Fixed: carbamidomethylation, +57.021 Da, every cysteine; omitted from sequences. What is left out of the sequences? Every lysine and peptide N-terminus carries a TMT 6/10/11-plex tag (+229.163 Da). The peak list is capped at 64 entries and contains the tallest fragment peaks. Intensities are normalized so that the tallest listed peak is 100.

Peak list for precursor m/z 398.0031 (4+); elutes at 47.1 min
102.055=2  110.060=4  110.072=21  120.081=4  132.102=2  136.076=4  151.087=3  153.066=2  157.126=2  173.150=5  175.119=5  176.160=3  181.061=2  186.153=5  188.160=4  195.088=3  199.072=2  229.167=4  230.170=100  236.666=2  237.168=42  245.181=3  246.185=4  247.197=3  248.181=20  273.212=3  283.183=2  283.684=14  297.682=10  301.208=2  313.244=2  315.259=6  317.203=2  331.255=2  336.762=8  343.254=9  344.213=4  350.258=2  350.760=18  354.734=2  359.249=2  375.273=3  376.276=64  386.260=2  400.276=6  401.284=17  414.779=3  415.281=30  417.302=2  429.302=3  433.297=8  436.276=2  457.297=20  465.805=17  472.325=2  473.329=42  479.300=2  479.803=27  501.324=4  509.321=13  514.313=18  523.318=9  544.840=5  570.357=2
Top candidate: LKEESAPK (99%)
PTMs: only the fixed ones | Chemical formula: C63[13C]12H128N13[15N]3O20 | Calculated monoisotopic mass: 1587.9804 Da | Error: +1.8 ppm | Bond coverage: 7 of 7 | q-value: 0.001 | Precursor neutral mass: 1587.983 Da | Residues the ladder does not order: none
Fragment matches:
ion	m/z
y1	376.276
y2	473.329
y2²⁺	237.168
b1	343.254
b2²⁺	350.760
b3²⁺	415.281
b4²⁺	479.803
b5²⁺	523.318
y1-NH3	359.249
b5-H2O²⁺	514.313
a1	315.259
imm E	102.055
whole tag	230.170

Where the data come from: Species: Emiliania huxleyi. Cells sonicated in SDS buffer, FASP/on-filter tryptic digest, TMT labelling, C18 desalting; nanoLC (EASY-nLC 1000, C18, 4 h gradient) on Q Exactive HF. Enzymatic digestion was performed using trypsin. These are HCD spectra acquired on Q Exactive HF.